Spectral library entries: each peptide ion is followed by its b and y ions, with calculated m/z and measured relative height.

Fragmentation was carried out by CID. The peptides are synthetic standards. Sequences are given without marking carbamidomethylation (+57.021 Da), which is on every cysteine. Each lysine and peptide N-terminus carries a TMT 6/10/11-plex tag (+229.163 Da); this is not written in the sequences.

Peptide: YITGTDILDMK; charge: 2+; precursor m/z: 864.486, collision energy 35
pic 376.276 / 12 <y1>, pic 393.234 / 30 <b1>, pic 506.318 / 27 <b2>, pic 507.316 / 100 <y2>, pic 607.365 / 13 <b3>
pic 622.343 / 15 <y3>, pic 664.387 / 5 <b4>, pic 735.427 / 14 <y4>, pic 765.434 / 9 <b5>, pic 848.511 / 36 <y5>
pic 880.461 / 45 <b6>, pic 963.538 / 8 <y6>, pic 993.545 / 14 <b7>, pic 1064.586 / 6 <y7>, pic 1106.630 / 11 <b8>
pic 1121.607 / 23 <y8>, pic 1221.656 / 82 <b9>, pic 1222.655 / 76 <y9>, pic 1335.739 / 22 <y10>, pic 1352.697 / 5 <b10>

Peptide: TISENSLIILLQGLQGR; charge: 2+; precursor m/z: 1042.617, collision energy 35
pic 331.218 / 12 <b1>, pic 360.199 / 3 <y3>, pic 444.302 / 23 <b2>, pic 473.283 / 3 <y4>, pic 530.305 / 23 <y5>
pic 531.334 / 17 <b3>, pic 658.363 / 20 <y6>, pic 660.377 / 26 <b4>, pic 771.447 / 56 <y7>, pic 774.419 / 25 <b5>
pic 861.452 / 36 <b6>, pic 877.512 / 1 <y16^2>, pic 884.531 / 78 <y8>, pic 974.536 / 68 <b7>, pic 997.615 / 83 <y9>
pic 1087.620 / 100 <b8>, pic 1110.699 / 57 <y10>, pic 1200.704 / 81 <b9>, pic 1223.783 / 31 <y11>, pic 1310.815 / 32 <y12>
pic 1313.788 / 57 <b10>, pic 1424.858 / 59 <y13>, pic 1426.872 / 31 <b11>, pic 1553.901 / 22 <y14>, pic 1554.930 / 20 <b12>
pic 1611.952 / 5 <b13>, pic 1640.933 / 65 <y15>, pic 1725.036 / 5 <b14>, pic 1754.017 / 31 <y16>, pic 1853.094 / 3 <b15>
pic 1910.116 / 7 <b16>

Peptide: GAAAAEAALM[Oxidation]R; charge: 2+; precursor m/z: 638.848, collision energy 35
pic 287.192 / 13 <b1>, pic 322.154 / 2 <y2>, pic 353.681 / 8 <y6^2>, pic 358.229 / 19 <b2>, pic 424.718 / 4 <y8^2>
pic 429.266 / 25 <b3>, pic 500.303 / 27 <b4>, pic 506.276 / 4 <y4>, pic 571.340 / 42 <b5>, pic 577.313 / 76 <y5>
pic 700.383 / 100 <b6>, pic 706.355 / 6 <y6>, pic 771.420 / 23 <b7>, pic 777.392 / 14 <y7>, pic 842.457 / 50 <b8>
pic 848.429 / 15 <y8>, pic 919.467 / 14 <y9>, pic 955.541 / 38 <b9>, pic 990.504 / 8 <y10>, pic 1102.576 / 16 <b10>

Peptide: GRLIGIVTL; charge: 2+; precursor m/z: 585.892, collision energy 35
pic 233.150 / 16 <y2>, pic 332.218 / 4 <y3>, pic 335.234 / 4 <b4^2>, pic 363.745 / 13 <b5^2>, pic 420.287 / 36 <b6^2>
pic 443.293 / 5 <b2>, pic 469.821 / 85 <b7^2>, pic 520.345 / 100 <b8^2>, pic 556.377 / 7 <b3>, pic 669.461 / 5 <b4>
pic 726.482 / 5 <b5>, pic 839.566 / 27 <b6>, pic 938.635 / 35 <b7>, pic 1039.682 / 4 <b8>

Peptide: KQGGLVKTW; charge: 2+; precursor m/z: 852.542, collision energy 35
pic 415.268 / 1 <b4^2>, pic 471.810 / 4 <b5^2>, pic 521.345 / 4 <b6^2>, pic 559.332 / 9 <y8^2>, pic 587.428 / 25 <b1>
pic 663.403 / 25 <y3>, pic 699.974 / 100 <b7^2>, pic 715.487 / 15 <b2>, pic 750.497 / 78 <b8^2>, pic 762.471 / 11 <y4>
pic 772.508 / 8 <b3>, pic 829.530 / 21 <b4>, pic 875.555 / 3 <y5>, pic 932.577 / 5 <y6>, pic 942.614 / 18 <b5>
pic 989.598 / 22 <y7>, pic 1041.682 / 26 <b6>, pic 1117.657 / 22 <y8>